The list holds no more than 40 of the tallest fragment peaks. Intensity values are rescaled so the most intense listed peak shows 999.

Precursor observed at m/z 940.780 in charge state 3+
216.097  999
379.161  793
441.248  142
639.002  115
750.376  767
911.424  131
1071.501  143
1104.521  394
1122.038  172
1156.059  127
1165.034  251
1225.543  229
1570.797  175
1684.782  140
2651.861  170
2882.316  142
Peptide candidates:
1. TNYISTTAFHDITGGHPQEPPDFFK (0.90)
Formula: C129H182N32O40
Backbone bonds with an ion: 8 of 24
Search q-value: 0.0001
Protein: NmrA-like domain-containing protein (ASPBRDRAFT_208055, A0A1L9UF33)
Neutral mass: 2819.318 Da
Order not shown by the fragments: T1-N2, S5-F9, D11-H16, P17-E19, P20-D22, F23-K25
Labelled peaks: 216.097 b2 | 379.161 b3 | 441.248 y3 | 750.376 y6 | 911.424 y16²⁺ | 1104.521 y9 | 1156.059 y21-H2O²⁺ | 1165.034 y21²⁺ | 1684.782 y15

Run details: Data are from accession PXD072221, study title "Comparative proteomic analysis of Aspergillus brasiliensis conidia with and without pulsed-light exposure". Organism of origin: Aspergillus brasiliensis CBS 101740. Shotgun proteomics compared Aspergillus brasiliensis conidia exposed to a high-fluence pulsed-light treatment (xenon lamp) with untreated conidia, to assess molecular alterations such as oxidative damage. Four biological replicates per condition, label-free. Cleavage enzyme: trypsin. MS/MS acquired on Q Exactive HF.